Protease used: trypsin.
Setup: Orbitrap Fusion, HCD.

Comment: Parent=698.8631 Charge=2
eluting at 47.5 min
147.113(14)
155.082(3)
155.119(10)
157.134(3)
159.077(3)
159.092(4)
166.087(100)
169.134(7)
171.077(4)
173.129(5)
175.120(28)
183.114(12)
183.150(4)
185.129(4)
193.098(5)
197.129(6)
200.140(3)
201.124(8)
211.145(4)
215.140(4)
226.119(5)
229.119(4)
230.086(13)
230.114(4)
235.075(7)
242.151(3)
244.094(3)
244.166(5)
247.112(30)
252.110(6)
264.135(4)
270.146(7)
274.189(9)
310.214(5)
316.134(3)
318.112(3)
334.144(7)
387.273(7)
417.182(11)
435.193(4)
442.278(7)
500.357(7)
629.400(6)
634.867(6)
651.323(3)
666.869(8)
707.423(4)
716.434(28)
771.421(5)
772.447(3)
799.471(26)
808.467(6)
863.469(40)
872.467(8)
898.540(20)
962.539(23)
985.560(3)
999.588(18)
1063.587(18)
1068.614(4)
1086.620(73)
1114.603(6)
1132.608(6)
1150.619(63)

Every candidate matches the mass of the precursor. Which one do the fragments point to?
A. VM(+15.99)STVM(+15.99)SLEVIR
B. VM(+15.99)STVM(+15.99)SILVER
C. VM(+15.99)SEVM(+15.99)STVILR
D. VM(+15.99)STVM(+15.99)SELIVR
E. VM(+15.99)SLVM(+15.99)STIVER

D, VM(+15.99)STVM(+15.99)SELIVR. Ion types: b and y; matched: 11 for A, 10 for B, 6 for C, 13 for D and 5 for E.

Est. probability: 99%
Ions assigned: y1 (175.120); y2 (274.189); y3 (387.273); y4 (500.357); y5 (629.400); y6 (716.434); y7 (863.469); y8 (962.539); y9 (1063.587); y10 (1150.619); b2 (247.112); b3 (334.144); b4 (435.193); y7-64 (799.471); y8-64 (898.540); y9-64 (999.588); y10-64 (1086.620); y10-18 (1132.608); b2-64 (183.114); b3-64 (270.146); b3-18 (316.134); b4-18 (417.182); precursor-64^2 (666.869)